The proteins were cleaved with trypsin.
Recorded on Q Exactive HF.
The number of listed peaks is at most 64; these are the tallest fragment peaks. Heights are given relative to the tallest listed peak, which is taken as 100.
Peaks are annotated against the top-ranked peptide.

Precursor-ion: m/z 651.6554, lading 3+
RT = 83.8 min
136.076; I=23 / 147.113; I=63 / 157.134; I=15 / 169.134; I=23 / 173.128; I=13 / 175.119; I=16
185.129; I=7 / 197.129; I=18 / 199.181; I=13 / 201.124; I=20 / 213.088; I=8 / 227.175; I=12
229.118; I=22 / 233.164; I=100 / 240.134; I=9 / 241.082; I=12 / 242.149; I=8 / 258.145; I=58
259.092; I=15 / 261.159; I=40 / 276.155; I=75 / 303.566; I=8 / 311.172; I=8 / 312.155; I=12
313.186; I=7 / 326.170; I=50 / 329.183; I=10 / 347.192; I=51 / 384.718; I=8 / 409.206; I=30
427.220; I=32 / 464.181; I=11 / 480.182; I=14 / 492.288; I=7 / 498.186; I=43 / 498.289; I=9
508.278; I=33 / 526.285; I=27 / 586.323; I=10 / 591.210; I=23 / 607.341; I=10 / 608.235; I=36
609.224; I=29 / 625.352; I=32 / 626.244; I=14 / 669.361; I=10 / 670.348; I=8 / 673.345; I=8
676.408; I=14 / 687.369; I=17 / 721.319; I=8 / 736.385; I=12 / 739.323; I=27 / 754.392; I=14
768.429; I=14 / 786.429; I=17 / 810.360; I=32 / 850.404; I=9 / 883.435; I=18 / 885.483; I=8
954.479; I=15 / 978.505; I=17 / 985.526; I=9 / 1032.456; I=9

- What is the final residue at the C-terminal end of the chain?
  Lysine, K.

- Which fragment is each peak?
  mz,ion
147.113,y1+ +K
276.155,y2+ +E
347.192,y3+ +A
498.186,y4+ +C[+47.9847]
626.244,y5+ +Q
739.323,y6+ +I
810.360,y7+ +A
261.159,b2+ +IF
586.323,b5+ +PVE
687.369,b6+ +T
258.145,y2-H2O+
329.183,y3-H2O+
241.082,y4-NH3++
608.235,y5-H2O+
721.319,y6-H2O+
669.361,b6-H2O+
768.429,b7-H2O+
233.164,a2+
157.134,int AI-CO
169.134,int PV-CO
173.128,int TV-CO
185.129,int AI
197.129,int PV
201.124,int TV
229.118,int VE
242.149,int IQ
259.092,int EE
313.186,int AIQ
326.170,int PVE
427.220,int PVET
464.181,int AIQC[+47.9847]
526.285,int PVETV
625.352,int PVETVV

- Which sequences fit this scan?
  IFPVETVVEEAIQC[+47.9847]AEK (prob. 0.90)

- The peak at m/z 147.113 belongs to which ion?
  The ion y1+ accounts for m/z 147.113: the last residue (K), charge 1+.

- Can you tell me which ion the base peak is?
  The identity of the m/z 233.164 peak is a2+: the first 2 residues (IF), charge 1+, minus CO.

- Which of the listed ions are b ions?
  b2, b5 and b6.

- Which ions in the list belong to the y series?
  y1, y2, y3, y4, y5, y6 and y7.